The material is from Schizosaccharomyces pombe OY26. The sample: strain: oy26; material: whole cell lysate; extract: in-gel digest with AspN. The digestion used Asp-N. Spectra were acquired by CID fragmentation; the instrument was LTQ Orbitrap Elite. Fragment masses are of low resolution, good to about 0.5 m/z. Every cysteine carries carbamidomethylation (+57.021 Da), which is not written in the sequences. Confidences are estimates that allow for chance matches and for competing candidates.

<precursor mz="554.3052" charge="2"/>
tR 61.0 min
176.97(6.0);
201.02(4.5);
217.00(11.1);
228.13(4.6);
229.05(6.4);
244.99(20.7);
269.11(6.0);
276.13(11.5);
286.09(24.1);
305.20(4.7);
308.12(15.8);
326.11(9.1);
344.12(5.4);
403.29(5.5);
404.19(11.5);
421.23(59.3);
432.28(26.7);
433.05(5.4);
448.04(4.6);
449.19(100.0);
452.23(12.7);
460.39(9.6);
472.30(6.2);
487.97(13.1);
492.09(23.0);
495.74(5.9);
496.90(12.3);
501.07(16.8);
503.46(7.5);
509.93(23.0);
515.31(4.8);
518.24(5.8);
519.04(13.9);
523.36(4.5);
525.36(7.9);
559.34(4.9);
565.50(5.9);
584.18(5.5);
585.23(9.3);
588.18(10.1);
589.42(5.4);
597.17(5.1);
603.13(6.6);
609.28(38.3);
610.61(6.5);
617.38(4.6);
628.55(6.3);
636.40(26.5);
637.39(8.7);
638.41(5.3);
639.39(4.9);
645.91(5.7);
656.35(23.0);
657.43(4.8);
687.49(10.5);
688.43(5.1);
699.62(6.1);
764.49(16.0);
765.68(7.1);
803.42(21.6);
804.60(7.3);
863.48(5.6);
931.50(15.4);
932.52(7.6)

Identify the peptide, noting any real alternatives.
DEVKAIFKSA
Match probability: 0.99

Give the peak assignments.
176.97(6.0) [y(2)];
201.02(4.5) [?];
217.00(11.1) [a(2)];
228.13(4.6) [?];
229.05(6.4) [?];
244.99(20.7) [b(2)];
269.11(6.0) [?];
276.13(11.5) [?];
286.09(24.1) [?];
305.20(4.7) [y(3)];
308.12(15.8) [?];
326.11(9.1) [b(3)-18];
344.12(5.4) [b(3)];
403.29(5.5) [?];
404.19(11.5) [?];
421.23(59.3) [?];
432.28(26.7) [y(8)^2];
433.05(5.4) [?];
448.04(4.6) [?];
449.19(100.0) [?];
452.23(12.7) [y(4)];
460.39(9.6) [?];
472.30(6.2) [b(4)];
487.97(13.1) [y(9)-18^2];
492.09(23.0) [?];
495.74(5.9) [?];
496.90(12.3) [y(9)^2];
501.07(16.8) [?];
503.46(7.5) [?];
509.93(23.0) [b(9)^2];
515.31(4.8) [a(5)];
518.24(5.8) [?];
519.04(13.9) [?];
523.36(4.5) [?];
525.36(7.9) [?];
559.34(4.9) [?];
565.50(5.9) [?];
584.18(5.5) [?];
585.23(9.3) [?];
588.18(10.1) [?];
589.42(5.4) [?];
597.17(5.1) [?];
603.13(6.6) [?];
609.28(38.3) [?];
610.61(6.5) [?];
617.38(4.6) [?];
628.55(6.3) [?];
636.40(26.5) [y(6)];
637.39(8.7) [y(6) M+1];
638.41(5.3) [?];
639.39(4.9) [?];
645.91(5.7) [?];
656.35(23.0) [b(6)];
657.43(4.8) [b(6) M+1];
687.49(10.5) [?];
688.43(5.1) [?];
699.62(6.1) [?];
764.49(16.0) [y(7)];
765.68(7.1) [y(7) M+1];
803.42(21.6) [b(7)];
804.60(7.3) [b(7) M+1];
863.48(5.6) [y(8)];
931.50(15.4) [b(8)];
932.52(7.6) [b(8) M+1]

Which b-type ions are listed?
b2, b3, b4, b6, b7, b8 and b9.

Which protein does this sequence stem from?
Alcohol dehydrogenase 4 (adh4, Q09669), residues 412 to 421.

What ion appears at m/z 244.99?
The peak at m/z 244.99 is assigned to b(2), which represents the first 2 residues (DE), charge 1+.